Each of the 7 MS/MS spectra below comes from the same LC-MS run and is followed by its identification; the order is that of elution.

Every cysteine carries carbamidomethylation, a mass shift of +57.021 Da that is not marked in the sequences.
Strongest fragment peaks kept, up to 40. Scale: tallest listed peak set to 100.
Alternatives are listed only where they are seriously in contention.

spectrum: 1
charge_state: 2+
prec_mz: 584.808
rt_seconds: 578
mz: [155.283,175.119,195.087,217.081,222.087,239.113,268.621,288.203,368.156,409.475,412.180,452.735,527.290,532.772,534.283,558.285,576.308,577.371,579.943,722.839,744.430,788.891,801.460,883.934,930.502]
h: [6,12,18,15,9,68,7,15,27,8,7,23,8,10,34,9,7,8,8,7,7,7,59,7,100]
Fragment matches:
175.119  y(1) +R
288.203  y(2) +I
744.430  y(6)
801.460  y(7) +G
930.502  y(8) +E
534.283  y(9)^2+ +H
239.113  b(2) +TH
368.156  b(3) +E
Suggested sequence: THEGAQKEIR
Reliability: 99%
PTMs: none; Backbone bonds with an ion: 6 of 9; Protein match: Flavin-dependent thymidylate synthase (thyX, O66883); Residues: 287-296

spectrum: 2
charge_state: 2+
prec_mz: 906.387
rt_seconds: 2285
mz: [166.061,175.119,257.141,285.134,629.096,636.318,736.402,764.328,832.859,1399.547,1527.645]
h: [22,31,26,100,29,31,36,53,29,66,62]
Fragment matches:
175.119  y(1) +R
636.318  y(5)
1399.547  y(11)
1527.645  y(12) +K
764.328  y(12)^2+
832.859  y(13)^2+ +H
285.134  b(2) +FH
257.141  a(2)
Suggested sequence: FHKEETECDENFAR
Reliability: 90%
PTMs: only the fixed ones; Backbone bonds with an ion: 5 of 13; Protein match: Phosphoglycerate kinase (pgk, O66519); Residues: 120-133

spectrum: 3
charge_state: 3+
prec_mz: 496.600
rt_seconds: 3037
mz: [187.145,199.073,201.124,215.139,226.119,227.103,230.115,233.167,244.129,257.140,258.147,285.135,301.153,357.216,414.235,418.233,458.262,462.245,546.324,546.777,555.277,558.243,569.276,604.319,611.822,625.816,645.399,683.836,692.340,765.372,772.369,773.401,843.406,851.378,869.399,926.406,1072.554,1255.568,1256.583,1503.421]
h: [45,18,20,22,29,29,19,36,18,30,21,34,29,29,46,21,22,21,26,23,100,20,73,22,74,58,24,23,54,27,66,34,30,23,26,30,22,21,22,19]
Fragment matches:
418.233  y(4)
546.324  y(5) +K
645.399  y(6) +V
285.135  b(2) +HF
772.369  b(7)
843.406  b(8) +A
201.124  y(2)-NH3
414.235  y(8)-H2O^2+
257.140  a(2)
357.216  int VKE
Suggested sequence: HFITGSEAVKEAAK
Reliability: 90%
PTMs: none; Backbone bonds with an ion: 5 of 13; Protein match: Ferredoxin oxidoreductase alpha subunit (forA1, O67254); Residues: 34-47

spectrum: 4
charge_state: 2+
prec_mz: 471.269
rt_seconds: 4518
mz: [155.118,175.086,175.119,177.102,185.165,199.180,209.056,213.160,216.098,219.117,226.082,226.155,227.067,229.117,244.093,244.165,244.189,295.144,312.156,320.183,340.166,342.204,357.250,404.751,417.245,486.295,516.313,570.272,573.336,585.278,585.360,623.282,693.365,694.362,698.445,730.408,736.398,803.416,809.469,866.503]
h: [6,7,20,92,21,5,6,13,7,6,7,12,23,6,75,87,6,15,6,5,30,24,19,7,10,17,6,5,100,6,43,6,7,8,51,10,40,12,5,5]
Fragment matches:
244.165  y(2) +PK
357.250  y(3) +L
486.295  y(4) +E
585.360  y(5) +V
698.445  y(6) +I
244.093  b(2) +DQ
226.155  y(2)-H2O
809.469  y(7)-NH3
404.751  y(7)-H2O^2+
226.082  b(2)-H2O
227.067  b(2)-NH3
216.098  a(2)
185.165  int IV-CO
213.160  int IV
229.117  int VE
342.204  int IVE
Suggested sequence: DQIVELPK
Reliability: 99%
PTMs: none; Backbone bonds with an ion: 5 of 7; Protein match: Coenzyme A biosynthesis bifunctional protein CoaBC (dfp, O66997); Residues: 358-365

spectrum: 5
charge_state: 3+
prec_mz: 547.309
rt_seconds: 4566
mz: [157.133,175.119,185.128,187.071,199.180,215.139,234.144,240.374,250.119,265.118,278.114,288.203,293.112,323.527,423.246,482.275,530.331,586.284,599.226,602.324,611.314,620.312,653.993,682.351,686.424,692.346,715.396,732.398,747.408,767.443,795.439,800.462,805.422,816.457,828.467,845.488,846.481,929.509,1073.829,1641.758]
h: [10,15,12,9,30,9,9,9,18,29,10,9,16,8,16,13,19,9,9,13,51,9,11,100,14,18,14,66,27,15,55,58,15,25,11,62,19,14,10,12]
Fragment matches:
732.398  y(6)
845.488  y(7) +L
423.246  y(7)^2+
482.275  b(4)
611.314  b(5) +E
682.351  b(6) +A
795.439  b(7) +I
747.408  b(13)^2+
828.467  y(7)-NH3
175.119  b(3)-H2O^2+
767.443  a(7)
157.133  int AI-CO
185.128  int AI
Suggested sequence: RIPDEAILSNRLDK
Reliability: 90%
PTMs: none; Backbone bonds with an ion: 6 of 13; Protein match: Gluconokinase (aq_288, O66641); Residues: 99-112

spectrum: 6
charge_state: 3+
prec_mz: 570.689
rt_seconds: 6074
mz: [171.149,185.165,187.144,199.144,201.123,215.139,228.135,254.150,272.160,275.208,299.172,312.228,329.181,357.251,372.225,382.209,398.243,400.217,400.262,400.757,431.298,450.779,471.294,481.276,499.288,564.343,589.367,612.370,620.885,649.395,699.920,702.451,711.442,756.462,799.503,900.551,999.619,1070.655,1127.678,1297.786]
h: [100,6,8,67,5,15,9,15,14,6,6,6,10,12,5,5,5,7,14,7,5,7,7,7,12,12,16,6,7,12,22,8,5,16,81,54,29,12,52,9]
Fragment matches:
275.208  y(2) +KK
431.298  y(4) +GV
589.367  y(6) +GT
702.451  y(7) +L
799.503  y(8) +P
900.551  y(9) +T
450.779  y(9)^2+
999.619  y(10) +V
1070.655  y(11) +A
1127.678  y(12) +G
564.343  y(12)^2+
620.885  y(13)^2+ +I
1297.786  y(14) +G
649.395  y(14)^2+
699.920  y(15)^2+ +T
756.462  y(16)^2+ +I
199.144  b(2) +VV
312.228  b(3) +I
711.442  b(8)
357.251  y(3)-NH3
612.370  y(13)-NH3^2+
171.149  a(2)
187.144  int IT-CO
201.123  int VT
215.139  int IT
228.135  int GIG
254.150  int ITG-H2O
272.160  int ITG
299.172  int GIGA
329.181  int TGIG
Suggested sequence: VVITGIGAVTPLGTGVKK
Reliability: 99%
PTMs: none; Backbone bonds with an ion: 13 of 17; Protein match: 3-oxoacyl-[acyl-carrier-protein] synthase 2 (fabF, O67612); Residues: 5-22

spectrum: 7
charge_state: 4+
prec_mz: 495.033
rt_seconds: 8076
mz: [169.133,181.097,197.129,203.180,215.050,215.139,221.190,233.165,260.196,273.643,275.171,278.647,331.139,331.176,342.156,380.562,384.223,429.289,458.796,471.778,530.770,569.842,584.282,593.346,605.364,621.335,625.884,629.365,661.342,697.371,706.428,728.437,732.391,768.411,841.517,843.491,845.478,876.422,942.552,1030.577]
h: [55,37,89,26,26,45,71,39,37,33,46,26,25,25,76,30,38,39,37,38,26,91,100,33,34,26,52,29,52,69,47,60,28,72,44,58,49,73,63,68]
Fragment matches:
260.196  y(2) +LK
593.346  y(4) +WF
706.428  y(5) +I
843.491  y(6) +H
942.552  y(7) +V
471.778  y(7)^2+
569.842  y(9)^2+ +PV
605.364  y(10)^2+ +A
342.156  b(3) +FGH
584.282  b(5) +IE
697.371  b(6) +L
768.411  b(7) +A
Suggested sequence: FGHIELAAPVVHIWFLK
Reliability: 99%
PTMs: none; Backbone bonds with an ion: 10 of 16; Protein match: DNA-directed RNA polymerase subunit beta' (rpoC, O67763); Residues: 96-112

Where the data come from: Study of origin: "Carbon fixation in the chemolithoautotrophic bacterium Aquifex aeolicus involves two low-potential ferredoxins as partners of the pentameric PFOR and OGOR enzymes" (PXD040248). Biological source: Aquifex aeolicus. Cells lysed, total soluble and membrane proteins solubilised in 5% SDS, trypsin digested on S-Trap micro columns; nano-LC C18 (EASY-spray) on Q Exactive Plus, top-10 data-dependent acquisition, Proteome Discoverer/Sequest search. The sample: strain: VF5; material: cells; medium: SME mineral medium with H2/CO2 and thiosulfate; time: late exponential phase; extract: soluble fraction. Proteolysis: trypsin. MS2 fragmentation method: HCD.